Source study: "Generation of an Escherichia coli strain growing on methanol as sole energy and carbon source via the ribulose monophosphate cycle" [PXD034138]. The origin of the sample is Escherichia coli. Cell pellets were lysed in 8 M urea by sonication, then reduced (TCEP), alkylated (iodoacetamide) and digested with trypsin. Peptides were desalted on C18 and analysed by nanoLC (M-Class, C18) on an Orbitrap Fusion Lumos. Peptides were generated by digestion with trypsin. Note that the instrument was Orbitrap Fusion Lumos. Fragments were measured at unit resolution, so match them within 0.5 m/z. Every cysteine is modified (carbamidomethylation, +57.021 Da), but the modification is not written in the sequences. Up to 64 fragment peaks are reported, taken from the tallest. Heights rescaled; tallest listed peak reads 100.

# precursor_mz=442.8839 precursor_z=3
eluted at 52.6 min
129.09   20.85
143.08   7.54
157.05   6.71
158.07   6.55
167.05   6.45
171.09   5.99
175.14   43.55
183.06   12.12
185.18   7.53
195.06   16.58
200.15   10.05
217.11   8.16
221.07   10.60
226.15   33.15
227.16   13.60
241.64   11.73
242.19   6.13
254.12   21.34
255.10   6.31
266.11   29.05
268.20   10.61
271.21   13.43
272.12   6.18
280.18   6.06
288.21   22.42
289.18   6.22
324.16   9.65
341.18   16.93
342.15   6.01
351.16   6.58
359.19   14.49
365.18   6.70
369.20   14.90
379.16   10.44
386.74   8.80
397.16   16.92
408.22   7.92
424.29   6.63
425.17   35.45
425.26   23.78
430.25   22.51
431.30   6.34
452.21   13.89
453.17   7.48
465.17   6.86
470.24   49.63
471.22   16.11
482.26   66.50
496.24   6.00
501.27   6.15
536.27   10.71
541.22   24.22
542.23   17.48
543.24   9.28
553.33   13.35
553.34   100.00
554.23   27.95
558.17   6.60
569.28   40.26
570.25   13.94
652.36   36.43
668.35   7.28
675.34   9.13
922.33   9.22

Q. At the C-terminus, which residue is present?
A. Arginine (R)

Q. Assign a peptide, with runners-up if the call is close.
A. TWHPSCGAAALR [near certain, 99%]

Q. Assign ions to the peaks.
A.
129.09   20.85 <?>
143.08   7.54 <?>
157.05   6.71 <y1-H2O>
158.07   6.55 <?>
167.05   6.45 <?>
171.09   5.99 <?>
175.14   43.55 <y1>
183.06   12.12 <?>
185.18   7.53 <?>
195.06   16.58 <?>
200.15   10.05 <?>
217.11   8.16 <?>
221.07   10.60 <?>
226.15   33.15 <?>
227.16   13.60 <?>
241.64   11.73 <?>
242.19   6.13 <?>
254.12   21.34 <?>
255.10   6.31 <?>
266.11   29.05 <?>
268.20   10.61 <?>
271.21   13.43 <?>
272.12   6.18 <?>
280.18   6.06 <?>
288.21   22.42 <y2>
289.18   6.22 <?>
324.16   9.65 <?>
341.18   16.93 <?>
342.15   6.01 <?>
351.16   6.58 <?>
359.19   14.49 <y3>
365.18   6.70 <?>
369.20   14.90 <?>
379.16   10.44 <?>
386.74   8.80 <?>
397.16   16.92 <a3>
408.22   7.92 <?>
424.29   6.63 <?>
425.17   35.45 <b3>
425.26   23.78 <?>
430.25   22.51 <y4>
431.30   6.34 <y4+i>
452.21   13.89 <y9^2>
453.17   7.48 <?>
465.17   6.86 <?>
470.24   49.63 <?>
471.22   16.11 <?>
482.26   66.50 <?>
496.24   6.00 <?>
501.27   6.15 <y5>
536.27   10.71 <?>
541.22   24.22 <?>
542.23   17.48 <?>
543.24   9.28 <?>
553.33   13.35 <?>
553.34   100.00 <?>
554.23   27.95 <?>
558.17   6.60 <?>
569.28   40.26 <?>
570.25   13.94 <?>
652.36   36.43 <?>
668.35   7.28 <?>
675.34   9.13 <?>
922.33   9.22 <?>

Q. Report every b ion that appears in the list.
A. b3.

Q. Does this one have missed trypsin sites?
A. Zero missed sites.